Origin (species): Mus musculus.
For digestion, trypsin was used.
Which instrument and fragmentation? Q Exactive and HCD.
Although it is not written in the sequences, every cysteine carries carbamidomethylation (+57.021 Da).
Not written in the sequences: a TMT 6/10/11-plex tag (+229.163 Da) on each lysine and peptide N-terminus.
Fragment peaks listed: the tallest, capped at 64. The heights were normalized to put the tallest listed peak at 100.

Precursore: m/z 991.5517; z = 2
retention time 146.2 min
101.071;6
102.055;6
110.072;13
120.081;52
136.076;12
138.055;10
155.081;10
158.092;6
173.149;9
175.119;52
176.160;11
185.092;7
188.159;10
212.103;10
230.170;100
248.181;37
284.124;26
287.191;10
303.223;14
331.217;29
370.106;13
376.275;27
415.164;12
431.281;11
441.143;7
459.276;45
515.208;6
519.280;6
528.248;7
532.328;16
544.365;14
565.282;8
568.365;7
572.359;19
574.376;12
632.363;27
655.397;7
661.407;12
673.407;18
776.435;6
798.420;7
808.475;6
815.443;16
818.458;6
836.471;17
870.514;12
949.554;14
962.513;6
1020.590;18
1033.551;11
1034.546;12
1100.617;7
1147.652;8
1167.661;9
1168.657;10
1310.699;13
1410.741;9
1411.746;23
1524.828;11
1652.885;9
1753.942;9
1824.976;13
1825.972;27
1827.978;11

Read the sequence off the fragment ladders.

Neutral mass 1981.089 Da (precursor m/z 991.5517, 2+).

Beginning at water plus a proton (19.018), read the y ions from the C-terminus:
y1 175.119: +156.101 = R
y? 532.328: +357.209 = a stretch of undetermined residues
y? 815.443: +283.115 = a gap that fits P + W (order open)
y? 962.513: +147.070 = F
y? 1033.551: +71.038 = A
y? 1410.741: +377.190 = a stretch of undetermined residues
From the last y ion to the intact peptide (MH+): 571.36 = a gap that fits R + W, after taking off the terminal +229.16 (order open)

b series (read from the N-terminus; start 1.007, a proton):
b1 331.217: +330.210 = T with the terminal +229.16
b2 459.276: +128.059 = Q
b3 572.359: +113.083 = L/I
b4 673.407: +101.048 = T
b5 836.471: +163.064 = Y
b6 949.554: +113.083 = L/I
b7 1020.590: +71.036 = A
b8 1167.661: +147.071 = F

So far the sequence reads TQLTYLAF[gap 283.115][gap 357.209]R, with masses in place of the unread parts. Any L could be I.

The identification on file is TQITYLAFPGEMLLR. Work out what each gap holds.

Gap 283.115 -> PGE (283.117)
Gap 357.209 -> MLL (357.209)
Whole peptide: calculated 1981.091 Da, measured 1981.089.

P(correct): 99%
Assignments: y1 175.119; y4 532.328; y7 815.443; y8 962.513; y9 1033.551; y12 1410.741; b1 331.217; b2 459.276; b3 572.359; b4 673.407; b5 836.471; b6 949.554; b7 1020.590; b8 1167.661; y1-NH3 158.092; y7-NH3 798.420; b4-H2O 655.397; b5-H2O 818.458; a1 303.223; a2 431.281; a3 544.365; a5 808.475; internal-PG 155.081; internal-PGE 284.124; internal-PGEM 415.164; internal-PGEML 528.248; imm(Q) 101.071; imm(E) 102.055; imm(F) 120.081; imm(Y) 136.076; intact tag 230.170; y9 isotope 1034.546; b8 isotope 1168.657